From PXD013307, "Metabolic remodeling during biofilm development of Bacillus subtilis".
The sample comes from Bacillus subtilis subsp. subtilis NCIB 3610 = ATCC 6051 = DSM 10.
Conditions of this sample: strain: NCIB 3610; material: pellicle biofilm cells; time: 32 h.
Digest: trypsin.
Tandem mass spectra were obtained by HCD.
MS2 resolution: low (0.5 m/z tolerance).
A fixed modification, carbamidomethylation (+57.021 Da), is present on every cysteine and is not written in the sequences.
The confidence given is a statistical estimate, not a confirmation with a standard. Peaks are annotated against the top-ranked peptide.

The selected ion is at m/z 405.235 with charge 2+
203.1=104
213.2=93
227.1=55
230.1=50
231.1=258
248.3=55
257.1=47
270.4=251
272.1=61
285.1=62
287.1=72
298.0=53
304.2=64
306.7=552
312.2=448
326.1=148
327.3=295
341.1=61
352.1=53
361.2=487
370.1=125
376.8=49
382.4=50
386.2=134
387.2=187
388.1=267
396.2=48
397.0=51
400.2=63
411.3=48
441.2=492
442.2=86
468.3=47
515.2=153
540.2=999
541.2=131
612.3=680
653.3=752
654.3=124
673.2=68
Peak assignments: 312.2 = y2 | 327.3 = y5 2+ | 376.8 = y6 2+ | 396.2 = prec-H2O 2+ | 441.2 = y3 | 442.2 = y3 isotope | 540.2 = y4 | 541.2 = y4 isotope | 653.3 = y5 | 654.3 = y5 isotope
Candidate: GVIVEHR
P(correct): 0.99
Chemical formula: C35H60N12O10
Calculated mass: 808.4555 Da
Intensity explained: 44%
Cleavages seen: 5 of 6
Source protein: Plipastatin synthase subunit B (ppsB, P39846)
Location: 1657-1663
Species: Bacillus subtilis
Observed mass: 808.455 Da
Stretches of unproven order: H6-R7